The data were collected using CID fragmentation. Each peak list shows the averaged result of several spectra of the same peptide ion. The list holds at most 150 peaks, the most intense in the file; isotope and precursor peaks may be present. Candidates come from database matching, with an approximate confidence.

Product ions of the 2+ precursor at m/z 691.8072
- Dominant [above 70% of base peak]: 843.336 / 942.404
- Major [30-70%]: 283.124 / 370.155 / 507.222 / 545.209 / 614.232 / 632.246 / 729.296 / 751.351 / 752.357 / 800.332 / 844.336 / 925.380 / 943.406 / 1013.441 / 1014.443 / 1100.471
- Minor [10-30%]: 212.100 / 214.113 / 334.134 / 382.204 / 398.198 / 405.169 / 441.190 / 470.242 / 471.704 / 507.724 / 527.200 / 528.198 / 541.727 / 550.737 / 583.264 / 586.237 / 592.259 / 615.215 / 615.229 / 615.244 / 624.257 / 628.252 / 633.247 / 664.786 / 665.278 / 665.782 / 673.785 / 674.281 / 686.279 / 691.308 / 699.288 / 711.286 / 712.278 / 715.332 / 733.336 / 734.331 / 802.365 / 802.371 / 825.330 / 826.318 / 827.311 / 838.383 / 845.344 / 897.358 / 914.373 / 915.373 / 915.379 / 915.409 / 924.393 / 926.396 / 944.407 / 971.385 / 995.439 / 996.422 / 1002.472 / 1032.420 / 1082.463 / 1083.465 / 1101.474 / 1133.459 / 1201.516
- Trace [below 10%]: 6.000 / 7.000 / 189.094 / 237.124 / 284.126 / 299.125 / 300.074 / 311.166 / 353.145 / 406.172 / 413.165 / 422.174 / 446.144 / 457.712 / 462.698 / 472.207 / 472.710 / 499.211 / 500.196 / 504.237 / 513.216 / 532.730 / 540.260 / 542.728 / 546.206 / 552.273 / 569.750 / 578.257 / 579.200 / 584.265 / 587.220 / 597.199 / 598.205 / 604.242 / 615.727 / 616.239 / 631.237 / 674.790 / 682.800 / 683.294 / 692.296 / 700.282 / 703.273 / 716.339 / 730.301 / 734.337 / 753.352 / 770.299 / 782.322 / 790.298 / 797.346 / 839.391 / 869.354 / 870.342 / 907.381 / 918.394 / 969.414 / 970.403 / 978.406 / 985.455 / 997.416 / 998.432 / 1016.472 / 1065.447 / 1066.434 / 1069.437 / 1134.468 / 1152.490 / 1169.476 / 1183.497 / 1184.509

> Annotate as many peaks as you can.
| m/z | ion |
|---|---|
| 283.12 | y2 +TY |
| 370.16 | y3 +S |
| 441.19 | y4 +A |
| 540.26 | y5 +V |
| 751.35 | y7 +PN |
| 838.38 | y8 +S |
| 1169.48 | y11 +TDD |
| 214.11 | b2 +VN |
| 545.21 | b5 +TDD |
| 632.25 | b6 +S |
| 729.30 | b7 +P |
| 843.34 | b8 +N |
| 942.40 | b9 +V |
| 1013.44 | b10 +A |
| 1100.47 | b11 +S |
| 1201.52 | b12 +T |
| 733.34 | y7-H2O |
| 413.17 | b4-NH3 |
| 527.20 | b5-H2O |
| 614.23 | b6-H2O |
| 615.22 | b6-NH3 |
| 711.29 | b7-H2O |
| 712.28 | b7-NH3 |
| 825.33 | b8-H2O |
| 826.32 | b8-NH3 |
| 924.39 | b9-H2O |
| 925.38 | b9-NH3 |
| 995.44 | b10-H2O |
| 996.42 | b10-NH3 |
| 1082.46 | b11-H2O |
| 1183.50 | b12-H2O |
| 604.24 | a6 |
| 985.46 | a10 |
| 682.80 | p-H2O^2 |
| 212.10 | internal PN |
| 311.17 | internal PNV |
| 382.20 | internal PNVA |
| 398.20 | internal SPNV |
| 446.14 | internal NTDD |
| 284.13 | y2 13C |
| 546.21 | b5 13C |
| 615.23 | b6-H2O 13C |
| 615.24 | b6-H2O 13C |
| 616.24 | b6-H2O 13C2 |
| 633.25 | b6 13C |
| 683.29 | p-H2O^2 13C |
| 730.30 | b7 13C |
| 734.33 | y7-H2O 13C |
| 734.34 | y7-H2O 13C |
| 752.36 | y7 13C |
| 753.35 | y7 13C2 |
| 827.31 | b8-NH3 13C |
| 839.39 | y8 13C |
| 844.34 | b8 13C |
| 845.34 | b8 13C2 |
| 926.40 | b9-NH3 13C |
| 943.41 | b9 13C |
| 944.41 | b9 13C2 |
| 997.42 | b10-NH3 13C |
| 998.43 | b10-NH3 13C2 |
| 1014.44 | b10 13C |
| 1083.47 | b11-H2O 13C |
| 1101.47 | b11 13C |
| 1184.51 | b12-H2O 13C |

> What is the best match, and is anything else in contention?
  VNTDDSPNVASTY (99%)

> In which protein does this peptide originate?
Thioredoxin M-type, chloroplastic (TRM1, Q41864), residues 115 to 127.

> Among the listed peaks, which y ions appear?
y2, y3, y4, y5, y7, y8 and y11.